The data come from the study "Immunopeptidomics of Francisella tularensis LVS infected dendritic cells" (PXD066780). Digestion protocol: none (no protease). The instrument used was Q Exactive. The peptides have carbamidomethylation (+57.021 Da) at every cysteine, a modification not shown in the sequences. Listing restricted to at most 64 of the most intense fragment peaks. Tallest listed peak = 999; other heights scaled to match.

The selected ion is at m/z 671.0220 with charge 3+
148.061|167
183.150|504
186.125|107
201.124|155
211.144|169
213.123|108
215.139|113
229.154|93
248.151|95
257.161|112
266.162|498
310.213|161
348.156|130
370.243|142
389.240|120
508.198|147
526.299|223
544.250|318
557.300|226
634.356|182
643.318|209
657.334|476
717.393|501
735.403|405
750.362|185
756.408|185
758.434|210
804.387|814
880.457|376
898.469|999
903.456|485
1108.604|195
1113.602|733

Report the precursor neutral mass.
2010.044 Da, where the mass equals 3 times (m/z − 1.00728).

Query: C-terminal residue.
It is glutamate (E).

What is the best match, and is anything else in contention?
KQLTYTYPLVYDHKLE
Est. probability: 0.99

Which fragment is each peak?
y1 148.061; y3 389.240; y4 526.299; y6 804.387; y7 903.456; y9 1113.602; y9²⁺ 557.300; b2 257.161; b3 370.243; b5 634.356; b6 735.403; b7 898.469; b9 1108.604; b6-H2O 717.393; b7-H2O 880.457; PL-CO internal 183.150; PL internal 211.144; LT internal 215.139; HK internal 266.162; PLV internal 310.213; YDHK internal 544.250

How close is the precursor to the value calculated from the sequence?
m/z calculated: 671.0227. Resulting error: -1.0 ppm.

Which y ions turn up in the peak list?
y1, y3, y4, y6, y7 and y9.